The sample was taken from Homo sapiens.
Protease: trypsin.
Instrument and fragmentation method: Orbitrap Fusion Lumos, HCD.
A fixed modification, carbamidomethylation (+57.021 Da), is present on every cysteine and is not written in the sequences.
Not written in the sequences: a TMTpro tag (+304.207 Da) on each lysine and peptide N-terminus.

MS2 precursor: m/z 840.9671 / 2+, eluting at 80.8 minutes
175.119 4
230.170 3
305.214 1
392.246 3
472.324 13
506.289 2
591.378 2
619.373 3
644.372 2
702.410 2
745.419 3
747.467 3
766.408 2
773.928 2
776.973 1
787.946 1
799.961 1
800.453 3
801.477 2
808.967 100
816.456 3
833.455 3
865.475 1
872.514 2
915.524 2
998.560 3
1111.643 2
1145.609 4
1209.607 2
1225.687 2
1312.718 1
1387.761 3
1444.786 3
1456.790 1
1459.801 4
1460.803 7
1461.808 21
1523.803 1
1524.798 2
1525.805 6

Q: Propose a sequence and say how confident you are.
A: SNLM[Oxidation]VATGDLAIR, 99%

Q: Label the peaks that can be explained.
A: 175.119 [y1], 305.214 [intact tag], 392.246 [b1], 472.324 [y4], 506.289 [b2], 591.378 [a3], 619.373 [b3], 644.372 [y6], 702.410 [b4-64], 745.419 [y7], 766.408 [b4], 801.477 [b5-64], 808.967 [precursor-64^2+], 816.456 [y8], 865.475 [b5], 872.514 [b6-64], 915.524 [y9], 998.560 [y10-64], 1111.643 [y11-64], 1145.609 [b9-64], 1209.607 [b9], 1225.687 [y12-64]